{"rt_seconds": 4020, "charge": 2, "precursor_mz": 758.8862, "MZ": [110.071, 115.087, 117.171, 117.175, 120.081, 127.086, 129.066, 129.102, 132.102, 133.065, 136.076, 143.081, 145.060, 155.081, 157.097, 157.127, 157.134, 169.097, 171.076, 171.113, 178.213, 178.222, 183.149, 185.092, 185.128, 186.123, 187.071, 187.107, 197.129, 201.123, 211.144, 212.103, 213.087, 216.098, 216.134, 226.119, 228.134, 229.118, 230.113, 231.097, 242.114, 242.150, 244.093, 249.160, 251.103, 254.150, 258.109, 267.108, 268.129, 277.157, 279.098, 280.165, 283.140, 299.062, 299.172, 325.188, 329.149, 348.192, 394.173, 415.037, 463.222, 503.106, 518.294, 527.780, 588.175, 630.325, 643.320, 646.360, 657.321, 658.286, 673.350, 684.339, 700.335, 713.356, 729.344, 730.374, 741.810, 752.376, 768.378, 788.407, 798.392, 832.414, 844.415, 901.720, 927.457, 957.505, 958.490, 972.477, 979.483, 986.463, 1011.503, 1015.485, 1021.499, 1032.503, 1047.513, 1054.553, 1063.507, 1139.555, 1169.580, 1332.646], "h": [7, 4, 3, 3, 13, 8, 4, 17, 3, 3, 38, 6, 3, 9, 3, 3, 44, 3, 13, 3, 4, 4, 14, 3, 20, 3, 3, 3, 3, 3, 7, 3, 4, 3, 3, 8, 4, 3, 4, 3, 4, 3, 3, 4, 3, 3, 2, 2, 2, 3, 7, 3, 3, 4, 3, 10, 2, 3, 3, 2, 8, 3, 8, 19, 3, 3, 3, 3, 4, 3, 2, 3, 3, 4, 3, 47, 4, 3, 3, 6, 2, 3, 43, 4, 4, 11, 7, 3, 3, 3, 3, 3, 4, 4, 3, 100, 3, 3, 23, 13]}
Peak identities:
  132.10 y1 +L
  518.29 y4 +RET
  730.37 y6 +PD
  844.42 y7 +N
  957.51 y8 +I
  1054.55 y9 +P
  527.78 y9(2+)
  1169.58 y10 +D
  1332.65 y11 +Y
  185.13 b2 +AL
  348.19 b3 +Y
  463.22 b4 +D
  673.35 b6 +PI
  684.34 b12-18(2+)
  157.13 a2
  183.15 int(PI-28)
  185.09 int(DP-28)
  211.14 int(PI)
  212.10 int(NP)
  213.09 int(DP)
  228.13 int(IN)
  231.10 int(ET)
  249.16 int(LY-28)
  251.10 int(YD-28)
  277.16 int(LY)
  279.10 int(YD)
  325.19 int(PIN)
  136.08 immonium Y
Assignment: ALYDPINPDRETL
Assignment confidence: near certain
PTMs: none
Calculated mass: 1515.7569 Da
Mass error: +0.6 ppm
Bond coverage: 8 of 12
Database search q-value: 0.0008
Protein: Transmembrane protein 143 (TMEM143, Q96AN5)
Position in protein: 124-136
Neutral mass: 1515.758 Da

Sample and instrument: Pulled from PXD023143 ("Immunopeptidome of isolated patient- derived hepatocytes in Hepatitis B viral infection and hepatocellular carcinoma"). Organism(s): Homo sapiens. Sample details: extract: HLA-I bound peptides (immunoprecipitation). No protease step here; the peptides were measured undigested. Instrument used: Orbitrap Fusion Lumos. Fragmentation used: HCD.